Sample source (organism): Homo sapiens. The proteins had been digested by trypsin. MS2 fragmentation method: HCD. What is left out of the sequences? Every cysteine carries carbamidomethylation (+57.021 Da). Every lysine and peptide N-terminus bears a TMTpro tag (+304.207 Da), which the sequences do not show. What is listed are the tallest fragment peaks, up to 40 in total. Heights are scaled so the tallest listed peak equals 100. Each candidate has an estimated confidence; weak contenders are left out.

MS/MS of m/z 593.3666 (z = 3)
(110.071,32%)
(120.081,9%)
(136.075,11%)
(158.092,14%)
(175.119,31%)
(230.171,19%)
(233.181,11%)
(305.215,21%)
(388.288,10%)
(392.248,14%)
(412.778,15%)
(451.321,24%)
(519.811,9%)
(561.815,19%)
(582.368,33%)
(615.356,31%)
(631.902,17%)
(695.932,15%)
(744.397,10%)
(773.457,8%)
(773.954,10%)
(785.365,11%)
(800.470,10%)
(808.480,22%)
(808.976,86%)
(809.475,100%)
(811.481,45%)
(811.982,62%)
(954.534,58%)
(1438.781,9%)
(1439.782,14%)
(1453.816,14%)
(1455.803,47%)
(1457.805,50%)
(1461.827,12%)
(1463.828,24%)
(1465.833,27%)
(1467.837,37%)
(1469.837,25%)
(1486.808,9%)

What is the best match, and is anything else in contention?
SKPIEVQVGGR
Probability correct: 99%

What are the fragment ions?
158.092 [y1-NH3], 175.119 [y1], 305.215 [whole tag], 392.248 [b1], 412.778 [b2++], 582.368 [b5++], 615.356 [y6], 631.902 [b6++], 695.932 [b7++], 744.397 [y7], 954.534 [y9]

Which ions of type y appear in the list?
y1, y6, y7 and y9.

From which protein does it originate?
Probable ATP-dependent RNA helicase DDX46 (DDX46, Q7L014), residues 576 to 586.

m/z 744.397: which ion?
What appears at m/z 744.397 is y7, namely the last 7 residues (EVQVGGR), charge 1+.

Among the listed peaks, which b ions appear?
b1, b2, b5, b6 and b7.